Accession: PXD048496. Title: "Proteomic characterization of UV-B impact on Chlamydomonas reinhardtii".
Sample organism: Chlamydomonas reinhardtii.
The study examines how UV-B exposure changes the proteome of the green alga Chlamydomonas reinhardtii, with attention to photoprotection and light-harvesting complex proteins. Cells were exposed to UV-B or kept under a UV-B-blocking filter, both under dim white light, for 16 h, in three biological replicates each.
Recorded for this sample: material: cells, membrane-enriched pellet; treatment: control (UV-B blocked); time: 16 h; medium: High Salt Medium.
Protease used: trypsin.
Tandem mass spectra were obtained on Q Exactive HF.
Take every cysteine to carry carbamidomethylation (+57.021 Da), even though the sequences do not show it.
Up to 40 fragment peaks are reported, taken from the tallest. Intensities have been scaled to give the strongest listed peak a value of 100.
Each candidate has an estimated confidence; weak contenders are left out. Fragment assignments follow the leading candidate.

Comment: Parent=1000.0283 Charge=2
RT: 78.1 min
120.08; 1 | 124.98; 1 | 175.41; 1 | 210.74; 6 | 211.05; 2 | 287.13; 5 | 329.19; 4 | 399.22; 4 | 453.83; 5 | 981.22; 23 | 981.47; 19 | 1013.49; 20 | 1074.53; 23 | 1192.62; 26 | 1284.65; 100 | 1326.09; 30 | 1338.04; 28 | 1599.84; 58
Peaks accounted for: y3 +PGR 329.19, y12 1284.65, y15 +TTL 1599.84, b3 +TQG 287.13, imm F 120.08
Rank 1: TQGITTLGTIYSSSLFPGR 90%
Modified residues: none; Chemical formula: C89H143N23O29; Theoretical neutral mass: 1998.0422 Da; Share of listed intensity explained: 47%; Bonds covered: 4 of 18; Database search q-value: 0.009; Source protein: Protoporphyrinogen oxidase (Ppx1, Q9T0P9); Neutral mass: 1998.042 Da; Order not fixed by the main ion series: T1-G3, T5-L7, G8-F16, P17-R19